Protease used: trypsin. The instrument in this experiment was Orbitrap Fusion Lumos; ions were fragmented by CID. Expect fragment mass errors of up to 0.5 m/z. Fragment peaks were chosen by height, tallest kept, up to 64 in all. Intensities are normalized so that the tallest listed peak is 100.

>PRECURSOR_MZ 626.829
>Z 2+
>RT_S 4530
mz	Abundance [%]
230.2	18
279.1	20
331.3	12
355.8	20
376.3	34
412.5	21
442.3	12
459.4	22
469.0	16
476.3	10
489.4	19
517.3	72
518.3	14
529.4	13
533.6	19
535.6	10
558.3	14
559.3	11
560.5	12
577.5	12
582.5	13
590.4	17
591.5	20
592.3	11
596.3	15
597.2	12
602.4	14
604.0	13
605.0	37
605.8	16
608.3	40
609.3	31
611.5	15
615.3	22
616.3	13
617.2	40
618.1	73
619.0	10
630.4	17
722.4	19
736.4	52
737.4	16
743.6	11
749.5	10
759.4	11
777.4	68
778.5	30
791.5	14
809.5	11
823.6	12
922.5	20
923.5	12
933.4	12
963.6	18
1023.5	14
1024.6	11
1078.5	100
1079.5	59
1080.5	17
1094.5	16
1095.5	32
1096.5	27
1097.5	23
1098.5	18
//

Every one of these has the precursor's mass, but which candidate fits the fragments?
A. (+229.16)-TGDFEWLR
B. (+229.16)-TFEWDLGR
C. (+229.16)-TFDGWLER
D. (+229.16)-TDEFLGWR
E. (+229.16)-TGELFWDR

E, sequence (+229.16)-TGELFWDR.

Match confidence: very strong, 99%
Fragment ions: b1 at 331.3, y3 at 476.3, b3 at 517.3, b3 13C at 518.3, prec-H2O++ at 618.1, b4 at 630.4, y5 at 736.4, y5 13C at 737.4, b5-H2O at 759.4, b5 at 777.4, b5 13C at 778.5, y7 at 922.5, y7 13C at 923.5, b6 at 963.6, b7 at 1078.5, b7 13C at 1079.5